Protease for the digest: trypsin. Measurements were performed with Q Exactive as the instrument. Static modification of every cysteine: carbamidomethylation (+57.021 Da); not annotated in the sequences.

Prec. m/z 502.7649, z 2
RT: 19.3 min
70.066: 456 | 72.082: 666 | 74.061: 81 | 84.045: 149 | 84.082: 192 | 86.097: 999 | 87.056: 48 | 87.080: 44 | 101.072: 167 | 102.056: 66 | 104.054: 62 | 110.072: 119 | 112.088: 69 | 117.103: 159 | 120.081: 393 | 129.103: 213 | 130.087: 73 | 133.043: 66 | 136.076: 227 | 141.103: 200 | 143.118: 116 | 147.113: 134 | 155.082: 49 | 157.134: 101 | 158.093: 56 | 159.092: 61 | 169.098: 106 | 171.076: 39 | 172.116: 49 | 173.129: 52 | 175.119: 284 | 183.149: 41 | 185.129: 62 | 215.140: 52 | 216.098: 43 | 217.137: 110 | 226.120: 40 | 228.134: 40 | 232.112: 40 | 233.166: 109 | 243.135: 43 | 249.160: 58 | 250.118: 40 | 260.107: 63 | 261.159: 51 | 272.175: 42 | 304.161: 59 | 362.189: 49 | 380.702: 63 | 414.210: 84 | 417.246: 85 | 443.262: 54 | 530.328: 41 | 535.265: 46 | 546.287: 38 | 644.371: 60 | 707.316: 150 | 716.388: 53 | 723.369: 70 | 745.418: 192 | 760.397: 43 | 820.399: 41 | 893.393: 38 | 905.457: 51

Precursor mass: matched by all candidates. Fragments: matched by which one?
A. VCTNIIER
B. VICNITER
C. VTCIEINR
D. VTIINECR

Pick A, VCTNIIER.

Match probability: 0.99
Fragment ions:
- y1, 175.119
- y2, 304.161
- y3, 417.246
- y4, 530.328
- y5, 644.371
- y6, 745.418
- y7, 905.457
- b2, 260.107
- y1-NH3, 158.093
- a2, 232.112
- immonium V, 72.082
- immonium T, 74.061
- immonium E-H2O, 84.045
- immonium L/I, 86.097
- immonium N, 87.056
- immonium E, 102.056
- immonium R-NH3, 112.088
- immonium C(cam), 133.043